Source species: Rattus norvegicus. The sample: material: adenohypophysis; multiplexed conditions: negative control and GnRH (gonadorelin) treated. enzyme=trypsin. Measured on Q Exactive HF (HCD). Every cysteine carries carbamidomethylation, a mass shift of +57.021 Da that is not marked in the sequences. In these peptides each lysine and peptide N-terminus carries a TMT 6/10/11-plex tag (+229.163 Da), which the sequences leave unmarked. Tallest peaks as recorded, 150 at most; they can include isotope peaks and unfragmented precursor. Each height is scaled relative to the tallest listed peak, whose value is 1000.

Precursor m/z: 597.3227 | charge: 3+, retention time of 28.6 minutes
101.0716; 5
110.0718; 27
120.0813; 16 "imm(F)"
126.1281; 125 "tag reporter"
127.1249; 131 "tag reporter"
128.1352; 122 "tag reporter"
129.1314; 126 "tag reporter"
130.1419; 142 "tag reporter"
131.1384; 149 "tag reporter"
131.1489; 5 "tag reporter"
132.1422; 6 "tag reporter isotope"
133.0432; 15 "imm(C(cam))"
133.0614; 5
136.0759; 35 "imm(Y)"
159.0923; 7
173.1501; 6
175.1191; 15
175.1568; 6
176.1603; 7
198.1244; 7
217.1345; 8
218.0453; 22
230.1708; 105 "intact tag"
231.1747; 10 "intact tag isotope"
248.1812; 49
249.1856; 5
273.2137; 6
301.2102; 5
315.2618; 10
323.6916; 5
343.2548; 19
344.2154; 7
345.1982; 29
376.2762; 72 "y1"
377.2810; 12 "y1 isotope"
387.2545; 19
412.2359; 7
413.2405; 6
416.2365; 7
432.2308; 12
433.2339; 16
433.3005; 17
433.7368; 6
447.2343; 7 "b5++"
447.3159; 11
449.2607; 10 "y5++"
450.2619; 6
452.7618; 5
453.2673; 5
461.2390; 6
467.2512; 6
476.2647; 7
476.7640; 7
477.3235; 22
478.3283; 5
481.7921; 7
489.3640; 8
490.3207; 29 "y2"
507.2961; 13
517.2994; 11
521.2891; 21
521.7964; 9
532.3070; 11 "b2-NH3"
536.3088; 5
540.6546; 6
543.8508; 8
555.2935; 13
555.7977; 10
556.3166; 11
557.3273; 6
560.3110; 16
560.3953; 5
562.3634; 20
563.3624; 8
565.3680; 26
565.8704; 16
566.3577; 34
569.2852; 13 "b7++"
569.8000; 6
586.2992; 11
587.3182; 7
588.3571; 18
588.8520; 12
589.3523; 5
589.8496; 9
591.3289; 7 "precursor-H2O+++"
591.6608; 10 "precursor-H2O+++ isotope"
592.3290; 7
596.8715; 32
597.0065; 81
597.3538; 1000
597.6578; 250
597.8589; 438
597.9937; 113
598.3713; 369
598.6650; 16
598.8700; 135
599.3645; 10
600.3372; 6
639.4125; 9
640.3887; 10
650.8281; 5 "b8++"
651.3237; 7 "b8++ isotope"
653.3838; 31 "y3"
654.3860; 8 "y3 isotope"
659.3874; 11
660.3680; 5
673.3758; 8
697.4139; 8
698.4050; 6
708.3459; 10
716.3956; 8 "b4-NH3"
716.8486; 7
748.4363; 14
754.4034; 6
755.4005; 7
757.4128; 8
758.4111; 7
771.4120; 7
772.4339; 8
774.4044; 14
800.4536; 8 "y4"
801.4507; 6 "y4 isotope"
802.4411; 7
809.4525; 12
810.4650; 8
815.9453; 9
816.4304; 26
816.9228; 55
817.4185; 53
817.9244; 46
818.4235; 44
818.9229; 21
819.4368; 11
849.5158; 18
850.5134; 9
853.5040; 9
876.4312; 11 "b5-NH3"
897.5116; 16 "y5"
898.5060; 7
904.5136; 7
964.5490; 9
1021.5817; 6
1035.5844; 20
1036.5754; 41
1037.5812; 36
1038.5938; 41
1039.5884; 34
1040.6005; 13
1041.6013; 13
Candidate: YRPSCPFYNK
Reliability: 99%
Mods: only the fixed ones
Chemical formula: C77[13C]8H126N18[15N]2O20S
Theoretical neutral mass: 1788.9387 Da
Mass error: +4.2 ppm
Share of listed intensity explained: 24%
Protein: Zinc finger (CCCH type), RNA binding motif and serine/arginine rich 1 (Zrsr2-ps1, Q5RK33)
Residues: 160-169
Neutral mass: 1788.946 Da